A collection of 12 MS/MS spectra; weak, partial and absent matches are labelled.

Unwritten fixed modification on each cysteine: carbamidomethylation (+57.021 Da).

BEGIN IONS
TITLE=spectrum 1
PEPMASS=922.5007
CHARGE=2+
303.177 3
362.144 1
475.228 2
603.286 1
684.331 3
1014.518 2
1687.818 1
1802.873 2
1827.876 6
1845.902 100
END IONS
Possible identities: {"VSGLVQFVPKEELQDR": "50%"}
Neutral mass: 1842.987 Da
Labelled peaks: 1014.518 (y_8)

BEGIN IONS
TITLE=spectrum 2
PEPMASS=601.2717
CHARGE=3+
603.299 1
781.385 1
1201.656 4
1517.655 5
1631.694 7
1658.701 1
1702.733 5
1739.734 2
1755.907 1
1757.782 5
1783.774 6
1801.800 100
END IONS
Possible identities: {"VANPSGNLTETYVQDR and a calcium ion in place of two protons (+37.947 Da), position not fixed by the fragments": "40%"}
Neutral mass: 1800.793 Da
Labelled peaks: 781.385 (y_6) | 1517.655 (y_13) | 1631.694 (y_14 +N) | 1702.733 (y_15 +A) | 1801.800 (precursor)

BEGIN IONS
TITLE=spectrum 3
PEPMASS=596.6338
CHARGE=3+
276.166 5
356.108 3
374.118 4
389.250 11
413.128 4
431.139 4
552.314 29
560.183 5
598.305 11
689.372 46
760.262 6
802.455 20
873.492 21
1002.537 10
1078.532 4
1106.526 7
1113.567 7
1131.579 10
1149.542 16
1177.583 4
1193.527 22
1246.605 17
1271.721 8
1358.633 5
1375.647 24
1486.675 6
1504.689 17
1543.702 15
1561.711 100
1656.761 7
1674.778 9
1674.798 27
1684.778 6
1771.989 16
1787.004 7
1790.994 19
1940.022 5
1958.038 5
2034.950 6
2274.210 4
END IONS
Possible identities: {"LLGEEDEEALHYLTR": "99%"}
Error: +3.3 ppm | Explained intensity: 68% | Neutral mass: 1786.880 Da
Labelled peaks: 276.166 (y_2 +TR) | 389.250 (y_3 +L) | 552.314 (y_4 +Y) | 689.372 (y_5 +H) | 802.455 (y_6 +L) | 873.492 (y_7 +A) | 1002.537 (y_8 +E) | 1131.579 (y_9 +E) | 1246.605 (y_10 +D) | 1375.647 (y_11 +E) | 1504.689 (y_12 +E) | 1561.711 (y_13 +G) | 1674.798 (y_14 +L) | 1113.567 (y_9-H2O) | 1486.675 (y_12-H2O) | 1543.702 (y_13-H2O) | 356.108 (int. EED-H2O) | 374.118 (int. EED) | 431.139 (int. GEED)

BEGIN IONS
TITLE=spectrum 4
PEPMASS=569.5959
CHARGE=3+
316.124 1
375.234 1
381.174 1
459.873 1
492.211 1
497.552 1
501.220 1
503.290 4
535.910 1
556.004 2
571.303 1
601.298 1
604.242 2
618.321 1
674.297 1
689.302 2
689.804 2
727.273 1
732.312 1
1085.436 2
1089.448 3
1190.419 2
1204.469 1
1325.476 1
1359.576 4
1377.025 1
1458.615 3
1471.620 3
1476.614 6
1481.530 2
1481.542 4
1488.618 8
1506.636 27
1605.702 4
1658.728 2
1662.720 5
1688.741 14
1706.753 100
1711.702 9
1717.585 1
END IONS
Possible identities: {"TVESEAASYLDQISR with a potassium ion in place of a proton (+37.956 Da); the site is not settled": "40%"}
Neutral mass: 1705.766 Da
Labelled peaks: 375.234 (y_3 +ISR) | 503.290 (y_4 +Q) | 618.321 (y_5 +D) | 689.302 (y_12²⁺) | 459.873 (y_12³⁺) | 1506.636 (y_13 +E) | 1605.702 (y_14 +V) | 535.910 (y_14³⁺) | 1089.448 (b_10) | 1204.469 (b_11 +D) | 1359.576 (y_12-H2O) | 1488.618 (y_13-H2O) | 1706.753 (precursor) | 689.804 (y_12²⁺ isotope)

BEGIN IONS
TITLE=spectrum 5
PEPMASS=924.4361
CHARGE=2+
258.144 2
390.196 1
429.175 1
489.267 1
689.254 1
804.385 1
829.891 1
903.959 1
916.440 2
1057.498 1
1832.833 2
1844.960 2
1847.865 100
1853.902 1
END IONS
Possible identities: {"GNQEMENLKWEVDQK": "90%"}
Error: +3.1 ppm | Explained intensity: 91% | Neutral mass: 1846.858 Da
Labelled peaks: 390.196 (y_3 +DQK) | 489.267 (y_4 +V) | 804.385 (y_6 +WE) | 429.175 (b_4) | 689.254 (b_6 +ME) | 258.144 (y_2-NH3) | 829.891 (y_13-H2O²⁺) | 1847.865 (precursor)

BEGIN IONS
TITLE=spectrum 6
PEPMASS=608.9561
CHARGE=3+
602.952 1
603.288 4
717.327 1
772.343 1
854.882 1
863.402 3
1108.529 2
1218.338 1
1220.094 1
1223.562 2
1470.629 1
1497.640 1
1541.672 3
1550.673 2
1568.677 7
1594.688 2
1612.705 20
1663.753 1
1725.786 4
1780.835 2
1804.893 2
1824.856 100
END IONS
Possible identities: {"VIAALLQTMEDQGNQR with a calcium ion in place of two protons (+37.947 Da); the site is not settled": "40%"}
Neutral mass: 1823.846 Da
Labelled peaks: 717.327 (y_6) | 1470.629 (y_12) | 1541.672 (y_13 +A) | 1612.705 (y_14 +A) | 1725.786 (y_15 +I) | 863.402 (y_15²⁺) | 1108.529 (b_10) | 1223.562 (b_11 +D) | 1594.688 (y_14-H2O) | 854.882 (y_15-NH3²⁺) | 602.952 (precursor-H2O³⁺) | 1824.856 (precursor)

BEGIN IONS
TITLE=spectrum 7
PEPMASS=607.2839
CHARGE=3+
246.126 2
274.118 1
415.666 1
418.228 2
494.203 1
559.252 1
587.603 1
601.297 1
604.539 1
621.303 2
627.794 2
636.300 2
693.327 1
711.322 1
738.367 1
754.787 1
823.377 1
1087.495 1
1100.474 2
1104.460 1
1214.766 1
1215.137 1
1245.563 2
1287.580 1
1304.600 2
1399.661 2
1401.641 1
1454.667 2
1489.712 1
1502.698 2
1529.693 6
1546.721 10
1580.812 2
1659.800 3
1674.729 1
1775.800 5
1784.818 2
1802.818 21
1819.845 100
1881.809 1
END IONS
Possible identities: {"CLFQLETVAVTQMNK with a calcium ion in place of two protons (+37.947 Da); the site is not settled": "40%"}
Neutral mass: 1818.830 Da
Labelled peaks: 621.303 (y_5) | 636.300 (y_11²⁺) | 1399.661 (y_12 +Q) | 1546.721 (y_13 +F) | 1659.800 (y_14 +L) | 274.118 (b_2 +CL) | 1100.474 (b_9) | 627.794 (y_11-NH3²⁺) | 1529.693 (y_13-NH3) | 246.126 (a_2) | 1819.845 (precursor)

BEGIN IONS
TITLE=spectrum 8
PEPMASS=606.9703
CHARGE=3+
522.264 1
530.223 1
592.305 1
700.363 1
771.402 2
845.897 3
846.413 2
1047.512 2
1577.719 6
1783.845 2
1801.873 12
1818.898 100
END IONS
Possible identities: {"KLNESQAPKADN[Deamidated]NFNK": "40%", "KLN[Deamidated]ESQAPKADNNFNK": "25%", "KLNESQ[Deamidated]APKADNNFNK": "10%", "KLNESQAPKADNNFNK with an M+1 precursor": "10%"}
Neutral mass: 1817.889 Da
Labelled peaks (best match): 522.264 (y_4) | 1577.719 (y_14) | 845.897 (y_15²⁺ +L) | 700.363 (b_6) | 771.402 (b_7 +A) | 1818.898 (precursor)

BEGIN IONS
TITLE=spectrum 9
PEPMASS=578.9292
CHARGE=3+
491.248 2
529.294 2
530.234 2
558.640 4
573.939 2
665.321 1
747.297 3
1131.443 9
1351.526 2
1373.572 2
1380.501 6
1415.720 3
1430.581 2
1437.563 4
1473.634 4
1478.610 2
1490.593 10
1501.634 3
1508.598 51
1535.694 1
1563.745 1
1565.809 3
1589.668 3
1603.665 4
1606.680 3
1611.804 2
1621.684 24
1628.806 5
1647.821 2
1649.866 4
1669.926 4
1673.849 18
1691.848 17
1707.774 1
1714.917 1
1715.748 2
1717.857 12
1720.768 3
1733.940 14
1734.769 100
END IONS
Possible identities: {"LIASYCNVGDIEGASK, carrying a calcium ion in place of two protons (+37.947 Da) at an undetermined site": "90%"}
Neutral mass: 1733.766 Da
Labelled peaks: 491.248 (y_5) | 1437.563 (y_13) | 1508.598 (y_14 +A) | 1621.684 (y_15 +I) | 1131.443 (b_10) | 1373.572 (b_12 +IE) | 1430.581 (b_13 +G) | 1501.634 (b_14 +A) | 1490.593 (y_14-H2O) | 1603.665 (y_15-H2O) | 1473.634 (a_14) | 1734.769 (precursor)

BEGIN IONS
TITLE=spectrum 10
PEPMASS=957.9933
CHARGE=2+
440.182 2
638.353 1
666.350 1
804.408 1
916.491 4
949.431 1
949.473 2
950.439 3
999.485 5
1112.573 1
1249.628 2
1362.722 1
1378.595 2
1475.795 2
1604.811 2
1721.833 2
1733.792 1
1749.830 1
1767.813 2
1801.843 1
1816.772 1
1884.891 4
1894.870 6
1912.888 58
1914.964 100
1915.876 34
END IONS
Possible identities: {"FYEILHLPNLNEEQR": "90%"}
Error: +4.4 ppm | Explained intensity: 50% | Neutral mass: 1913.972 Da
Labelled peaks: 999.485 (y_8) | 1112.573 (y_9 +L) | 1249.628 (y_10 +H) | 1362.722 (y_11 +L) | 1475.795 (y_12 +I) | 440.182 (b_3 +FYE) | 666.350 (b_5 +IL) | 916.491 (b_7 +HL) | 638.353 (a_5) | 949.473 (precursor-NH3²⁺) | 1914.964 (precursor)

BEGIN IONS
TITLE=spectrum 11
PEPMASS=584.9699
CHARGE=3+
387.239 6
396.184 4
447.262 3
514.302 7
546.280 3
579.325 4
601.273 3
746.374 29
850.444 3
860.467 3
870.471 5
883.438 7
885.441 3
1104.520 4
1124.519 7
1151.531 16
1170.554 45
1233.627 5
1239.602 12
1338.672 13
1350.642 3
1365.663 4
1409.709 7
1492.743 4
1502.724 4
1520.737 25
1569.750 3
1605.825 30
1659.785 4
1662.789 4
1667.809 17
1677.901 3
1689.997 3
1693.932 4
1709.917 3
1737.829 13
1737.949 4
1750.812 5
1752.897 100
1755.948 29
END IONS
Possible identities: {"FLT[Dehydrated]AVNLEHPEMLEK": "85%"}
Error: -2.1 ppm | Explained intensity: 49% | Neutral mass: 1751.888 Da
Labelled peaks: 746.374 (y_6) | 883.438 (y_7 +H) | 1239.602 (y_10 +NLE) | 1338.672 (y_11 +V) | 1409.709 (y_12 +A) | 1492.743 (y_13 +T[Dehydrated]) | 1605.825 (y_14 +L) | 514.302 (b_5) | 870.471 (b_8 +NLE) | 1233.627 (b_11 +HPE) | 1752.897 (precursor)

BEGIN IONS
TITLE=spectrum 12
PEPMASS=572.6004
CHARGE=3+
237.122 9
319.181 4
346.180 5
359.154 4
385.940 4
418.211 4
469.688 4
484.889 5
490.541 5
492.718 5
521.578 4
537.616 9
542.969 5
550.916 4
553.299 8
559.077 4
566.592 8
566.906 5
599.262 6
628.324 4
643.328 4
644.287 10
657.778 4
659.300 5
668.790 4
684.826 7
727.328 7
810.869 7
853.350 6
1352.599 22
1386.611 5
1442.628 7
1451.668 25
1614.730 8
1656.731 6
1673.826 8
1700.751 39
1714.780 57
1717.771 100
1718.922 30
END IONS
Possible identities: {"TYVGVVDGENELASPK with a calcium ion in place of two protons (+37.947 Da); the site is not settled": "35%", "GQRHNFCRSPDGAGR with an M+1 precursor": "10%"}
Neutral mass: 1714.779 Da
Labelled peaks (best match): 1352.599 (y_13) | 1451.668 (y_14 +V) | 1614.730 (y_15 +Y) | 346.180 (b_3-H2O) | 237.122 (a_2) | 566.592 (precursor-H2O³⁺)

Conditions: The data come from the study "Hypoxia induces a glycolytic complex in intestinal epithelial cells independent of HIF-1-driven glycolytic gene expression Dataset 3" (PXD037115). Organism of origin: Homo sapiens. The protease used was trypsin. Instrument for these spectra: Q Exactive. Fragment peaks have been charge-reduced to 1+ wherever their charge could be determined.